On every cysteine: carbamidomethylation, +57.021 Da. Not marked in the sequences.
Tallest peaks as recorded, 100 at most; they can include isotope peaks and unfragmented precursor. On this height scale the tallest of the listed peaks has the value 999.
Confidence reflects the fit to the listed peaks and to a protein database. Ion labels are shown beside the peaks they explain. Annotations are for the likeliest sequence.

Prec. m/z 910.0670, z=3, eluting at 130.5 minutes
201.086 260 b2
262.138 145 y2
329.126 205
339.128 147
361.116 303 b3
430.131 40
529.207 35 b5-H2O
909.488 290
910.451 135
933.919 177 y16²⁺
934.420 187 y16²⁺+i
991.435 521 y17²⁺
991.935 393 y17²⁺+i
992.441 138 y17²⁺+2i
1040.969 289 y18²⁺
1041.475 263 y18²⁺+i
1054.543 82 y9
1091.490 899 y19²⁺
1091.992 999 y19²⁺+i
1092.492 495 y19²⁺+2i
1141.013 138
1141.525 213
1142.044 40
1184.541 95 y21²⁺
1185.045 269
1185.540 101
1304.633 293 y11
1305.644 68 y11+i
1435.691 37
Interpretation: AECSVTVDSTDQMSYTSKEFTVDK (fairly high)
Modified residues: only the fixed ones | Formula: C113H178N28O46S2 | Monoisotopic mass: 2727.1891 Da | Mass error: -3.7 ppm | Bond coverage: 9 of 23 | Neutral mass: 2727.179 Da | Termini: one end was not made by the enzyme | Residues the ladder does not order: A1-E2, S4-V5, S9-M13, S14-Y15, T16-V22, D23-K24

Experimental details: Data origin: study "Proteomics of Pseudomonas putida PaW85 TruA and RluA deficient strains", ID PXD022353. Biological source: Pseudomonas putida KT2440. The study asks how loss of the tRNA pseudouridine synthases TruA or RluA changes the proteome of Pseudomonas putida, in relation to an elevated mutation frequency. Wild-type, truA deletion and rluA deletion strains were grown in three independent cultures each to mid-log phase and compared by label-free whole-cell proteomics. Conditions of this sample: strain: PaW85 (KT2440 isogenic); material: whole cells; genotype: rluA deletion; medium: M9 glucose + casamino acids; time: mid-log phase. The protease used was trypsin. Spectra from LTQ Orbitrap XL.